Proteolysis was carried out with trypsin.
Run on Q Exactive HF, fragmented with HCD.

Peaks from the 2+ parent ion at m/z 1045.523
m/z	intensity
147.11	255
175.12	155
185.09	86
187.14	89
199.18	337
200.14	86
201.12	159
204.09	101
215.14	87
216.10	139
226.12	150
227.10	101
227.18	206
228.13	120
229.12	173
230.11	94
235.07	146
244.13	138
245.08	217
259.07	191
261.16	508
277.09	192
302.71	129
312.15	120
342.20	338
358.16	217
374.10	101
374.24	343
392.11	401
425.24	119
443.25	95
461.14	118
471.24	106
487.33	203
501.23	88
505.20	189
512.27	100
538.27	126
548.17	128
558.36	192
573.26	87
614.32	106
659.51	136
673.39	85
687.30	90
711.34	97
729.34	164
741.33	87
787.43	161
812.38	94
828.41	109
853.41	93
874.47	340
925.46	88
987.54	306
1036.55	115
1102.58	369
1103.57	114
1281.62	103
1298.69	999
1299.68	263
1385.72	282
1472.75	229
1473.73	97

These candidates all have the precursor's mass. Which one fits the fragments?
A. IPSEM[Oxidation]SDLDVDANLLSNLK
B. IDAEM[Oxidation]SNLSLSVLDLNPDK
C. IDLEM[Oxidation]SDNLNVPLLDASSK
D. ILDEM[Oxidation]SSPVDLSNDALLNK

Pick D, ILDEM[Oxidation]SSPVDLSNDALLNK.

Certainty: very strong, 99%
Assignments: y1 147.11, internal SP 185.09, a2 199.18, internal LN-CO 200.14, internal LS 201.12, b2 227.18, internal LN 228.13, internal LD 229.12, internal M[Oxidation]S 235.07, y2-NH3 244.13, internal DE 245.08, internal EM[Oxidation]-H2O 259.07, y2 261.16, internal EM[Oxidation] 277.09, internal PVD 312.15, b3 342.20, internal LDE 358.16, internal DEM[Oxidation]-H2O 374.10, y3 374.24, internal DEM[Oxidation] 392.11, internal PVDL 425.24, a4 443.25, b4 471.24, y4 487.33, internal LDEM[Oxidation] 505.20, internal PVDLS 512.27, y5 558.36, y6 673.39, b6-H2O 687.30, y7 787.43, y8 874.47, y9 987.54, y10 1102.58, y12 1298.69, y13 1385.72, y14 1472.75